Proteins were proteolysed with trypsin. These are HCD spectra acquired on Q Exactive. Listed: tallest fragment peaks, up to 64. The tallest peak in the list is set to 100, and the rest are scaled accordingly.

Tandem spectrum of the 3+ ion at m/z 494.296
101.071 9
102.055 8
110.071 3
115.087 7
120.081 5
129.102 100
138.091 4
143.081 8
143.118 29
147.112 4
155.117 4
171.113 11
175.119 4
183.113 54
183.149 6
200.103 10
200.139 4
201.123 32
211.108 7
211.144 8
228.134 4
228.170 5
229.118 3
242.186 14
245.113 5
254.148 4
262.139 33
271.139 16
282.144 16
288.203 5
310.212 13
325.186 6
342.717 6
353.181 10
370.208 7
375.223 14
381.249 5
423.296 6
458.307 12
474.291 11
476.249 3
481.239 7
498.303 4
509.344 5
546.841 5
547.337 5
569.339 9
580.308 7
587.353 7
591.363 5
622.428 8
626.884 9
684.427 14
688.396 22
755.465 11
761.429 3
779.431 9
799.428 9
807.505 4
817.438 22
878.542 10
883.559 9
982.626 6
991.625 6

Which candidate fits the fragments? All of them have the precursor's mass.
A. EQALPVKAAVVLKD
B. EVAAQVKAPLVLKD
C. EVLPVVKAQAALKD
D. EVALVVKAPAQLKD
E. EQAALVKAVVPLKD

Answer: B
Count of matched b and y ions: 3 for A, 11 for B, 4 for C, 5 for D and 2 for E.

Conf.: 99%
Assignments: 262.139: y2 | 201.123: a2 | 282.144: b3-H2O | 271.139: internal-AAQ | 375.223: y3 | 684.427: y6 | 310.212: internal-PLV | 474.291: y4 | 755.465: y7 | 353.181: b4-H2O | 883.559: y8 | 101.071: Imm-Q | 626.884: y12²⁺ | 102.055: a1 | 370.208: internal-VAAQ | 580.308: b6-H2O | 211.108: b2-H2O | 481.239: b5-H2O | 342.717: y6²⁺ | 982.626: y9 | 423.296: internal-PLVL | 245.113: y2-NH3 | 381.249: internal-APLV | 547.337: y10-NH3²⁺ | 591.363: y11²⁺ | 546.841: y10-H2O²⁺ | 229.118: b2